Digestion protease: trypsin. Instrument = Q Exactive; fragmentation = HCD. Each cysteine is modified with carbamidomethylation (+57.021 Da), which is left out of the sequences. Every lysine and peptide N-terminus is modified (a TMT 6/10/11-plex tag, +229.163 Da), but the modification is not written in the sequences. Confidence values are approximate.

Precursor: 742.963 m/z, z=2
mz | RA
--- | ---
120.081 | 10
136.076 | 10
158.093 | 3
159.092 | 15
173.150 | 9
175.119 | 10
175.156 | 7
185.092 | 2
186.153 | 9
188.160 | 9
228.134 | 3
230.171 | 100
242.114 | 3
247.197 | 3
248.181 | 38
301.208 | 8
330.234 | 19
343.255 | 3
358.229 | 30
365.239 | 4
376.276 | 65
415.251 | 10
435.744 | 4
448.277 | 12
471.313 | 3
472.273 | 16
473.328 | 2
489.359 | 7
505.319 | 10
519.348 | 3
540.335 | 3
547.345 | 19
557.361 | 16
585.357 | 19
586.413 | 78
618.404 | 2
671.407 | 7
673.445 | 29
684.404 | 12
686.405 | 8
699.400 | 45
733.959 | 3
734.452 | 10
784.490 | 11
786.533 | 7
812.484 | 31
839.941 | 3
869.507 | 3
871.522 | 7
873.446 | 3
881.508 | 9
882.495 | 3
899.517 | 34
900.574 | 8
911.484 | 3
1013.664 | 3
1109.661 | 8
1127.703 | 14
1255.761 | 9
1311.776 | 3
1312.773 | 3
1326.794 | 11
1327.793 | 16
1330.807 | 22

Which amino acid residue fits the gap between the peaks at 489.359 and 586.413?
Delta = 97.054; match: proline (P) (residue mass 97.053).

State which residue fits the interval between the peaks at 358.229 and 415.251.
With a residue mass of 57.021, glycine (G) matches the gap of 57.022.

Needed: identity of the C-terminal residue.
Lysine (K).

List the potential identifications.
1. QGGLNLSPLK - 99%

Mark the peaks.
y1 (376.28), y2 (489.36), y3 (586.41), y4 (673.45), y5 (786.53), y6 (900.57), y7 (1013.66), y9 (1127.70), b1 (358.23), b2 (415.25), b3 (472.27), b4 (585.36), b5 (699.40), b6 (812.48), b7 (899.52), b9 (1109.66), b7-H2O (881.51), b7-NH3 (882.50), a1 (330.23), a4 (557.36), a5 (671.41), a6 (784.49), a7 (871.52), precursor-H2O 2+ (733.96), precursor-NH3 2+ (734.45), internal SP (185.09), internal LN (228.13), intact tag (230.17)

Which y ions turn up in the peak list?
y1, y2, y3, y4, y5, y6, y7 and y9.

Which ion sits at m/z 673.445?
Identity of m/z 673.445: y4 - the last 4 residues (SPLK), charge 1+.

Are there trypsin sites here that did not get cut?
Zero missed sites.